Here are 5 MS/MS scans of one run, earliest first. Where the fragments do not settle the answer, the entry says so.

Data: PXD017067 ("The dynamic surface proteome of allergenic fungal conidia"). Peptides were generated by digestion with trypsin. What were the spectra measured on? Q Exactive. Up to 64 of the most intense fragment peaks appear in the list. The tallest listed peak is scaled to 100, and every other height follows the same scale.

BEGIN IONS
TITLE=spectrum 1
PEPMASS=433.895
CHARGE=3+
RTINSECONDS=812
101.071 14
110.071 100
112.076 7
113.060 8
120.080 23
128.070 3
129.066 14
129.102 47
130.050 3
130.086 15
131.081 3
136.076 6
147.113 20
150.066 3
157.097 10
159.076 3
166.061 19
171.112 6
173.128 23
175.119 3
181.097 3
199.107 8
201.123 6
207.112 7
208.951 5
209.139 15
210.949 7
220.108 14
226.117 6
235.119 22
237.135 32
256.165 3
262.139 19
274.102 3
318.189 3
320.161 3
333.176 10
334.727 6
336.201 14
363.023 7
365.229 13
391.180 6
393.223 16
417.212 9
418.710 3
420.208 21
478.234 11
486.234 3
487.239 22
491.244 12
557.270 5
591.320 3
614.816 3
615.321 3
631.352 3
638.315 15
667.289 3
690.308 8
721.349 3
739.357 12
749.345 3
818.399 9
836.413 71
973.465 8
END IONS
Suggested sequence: AGVVHPTFASADK
ID confidence: 99%
Alternative assignments: none
Explained intensity: 77% | Cleavages seen: 11 of 12 | Source protein: Class I hydrophobin B (rodB, E9QT94)
Labelled peaks:
ion	m/z
a2	101.07
imm. H	110.07
imm. F	120.08
b2	129.07
y1-H2O	129.10
y1-NH3	130.09
int(AS-CO)	131.08
y1	147.11
int(GV)	157.10
int(AS)	159.08
int(PT-CO)	171.11
int(PT-H2O)	181.10
int(PT)	199.11
int(VH-CO)	209.14
int(HP)	235.12
int(VH)	237.14
int(GVV)	256.17
y2	262.14
int(SAD)	274.10
int(TFA)	320.16
y3	333.18
int(VVH)	336.20
int(GVVH)	393.22
int(PTFA)	417.21
y8 2+	418.71
y4	420.21
y9-H2O 2+	478.23
y9 2+	487.24
y5	491.24
y12 2+	614.82
y12 2+ M+1	615.32
y6	638.32
y7-H2O	721.35
y7	739.36
y8-H2O	818.40
y8	836.41
y9	973.47

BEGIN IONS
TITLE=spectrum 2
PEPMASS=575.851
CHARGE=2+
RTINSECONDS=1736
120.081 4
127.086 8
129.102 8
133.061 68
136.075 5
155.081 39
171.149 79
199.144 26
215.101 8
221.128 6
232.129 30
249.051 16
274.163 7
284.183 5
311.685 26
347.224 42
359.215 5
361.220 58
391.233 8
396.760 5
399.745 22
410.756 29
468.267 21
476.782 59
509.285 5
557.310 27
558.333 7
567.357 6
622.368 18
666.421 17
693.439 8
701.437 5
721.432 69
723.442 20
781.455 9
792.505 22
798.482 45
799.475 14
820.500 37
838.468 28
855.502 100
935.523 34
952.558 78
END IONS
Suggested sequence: VVPGPTRLVVN
ID confidence: 99%
Alternative assignments: none
Explained intensity: 66% | Cleavages seen: 6 of 10 | Source protein: Allergen Asp f 4 (AFUA_2G03830, O60024)
Labelled peaks:
ion	m/z
int(PG-CO)	127.09
y1	133.06
int(PG)	155.08
a2	171.15
b2	199.14
y2-NH3	215.10
y2	232.13
y7-NH3 2+	391.23
y7 2+	399.75
b8 2+	410.76
y9-NH3 2+	468.27
y9 2+	476.78
int(PGPTR)	509.29
int(PTRLV)	567.36
int(PGPTRL)	622.37
y7-NH3	781.46
a8	792.51
y7	798.48
b8	820.50
y8	855.50
y9-NH3	935.52
y9	952.56

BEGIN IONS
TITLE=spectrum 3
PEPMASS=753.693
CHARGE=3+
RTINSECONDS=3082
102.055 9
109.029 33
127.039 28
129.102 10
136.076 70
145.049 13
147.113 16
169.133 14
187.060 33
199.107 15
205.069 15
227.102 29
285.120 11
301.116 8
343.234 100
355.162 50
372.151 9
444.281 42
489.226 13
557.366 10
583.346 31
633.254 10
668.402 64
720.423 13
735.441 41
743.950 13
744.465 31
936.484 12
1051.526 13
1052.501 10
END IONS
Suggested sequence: SSGSAVTTPEQYDSEYLTPVK
ID confidence: 90%
Alternative assignments: none
Explained intensity: 49% | Cleavages seen: 7 of 20 | Source protein: Aspergillopepsin-1 (pepA, P41748)
Labelled peaks:
ion	m/z
imm. E	102.06
y1-H2O	129.10
imm. Y	136.08
y1	147.11
b4-H2O	301.12
y3	343.23
int(PEQ)	355.16
b5-H2O	372.15
y4	444.28
b6	489.23
y5	557.37
int(PEQYD)	633.25
y6	720.42
y9	1051.53

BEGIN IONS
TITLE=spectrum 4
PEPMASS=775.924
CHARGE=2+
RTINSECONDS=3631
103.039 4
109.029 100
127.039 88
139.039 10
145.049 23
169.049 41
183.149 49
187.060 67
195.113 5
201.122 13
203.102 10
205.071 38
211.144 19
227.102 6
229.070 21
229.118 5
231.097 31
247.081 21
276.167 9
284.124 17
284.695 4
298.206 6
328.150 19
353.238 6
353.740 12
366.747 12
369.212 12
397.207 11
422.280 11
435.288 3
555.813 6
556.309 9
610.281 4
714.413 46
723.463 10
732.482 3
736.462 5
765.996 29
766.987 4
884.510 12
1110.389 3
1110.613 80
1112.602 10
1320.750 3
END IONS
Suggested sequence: TEPIPEGIPVLETR
ID confidence: 80%
Alternative assignments: none
Labelled peaks:
ion	m/z
a2	203.10
b2	231.10
y2	276.17
int(PEG)	284.12
b3	328.15
int(IPEG)	397.21
y10 2+	555.81
y6	714.41
y10	1110.61
y12	1320.75

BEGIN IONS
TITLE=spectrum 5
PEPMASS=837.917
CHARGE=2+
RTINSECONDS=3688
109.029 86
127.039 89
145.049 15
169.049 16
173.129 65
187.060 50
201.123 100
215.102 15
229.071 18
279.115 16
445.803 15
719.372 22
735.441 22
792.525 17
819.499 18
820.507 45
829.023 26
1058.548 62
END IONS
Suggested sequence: SLVDSDPEIAQIMEK
ID confidence: 60%
Alternative assignments: none
Labelled peaks:
ion	m/z
a2	173.13
b2	201.12
y6	719.37
y9	1058.55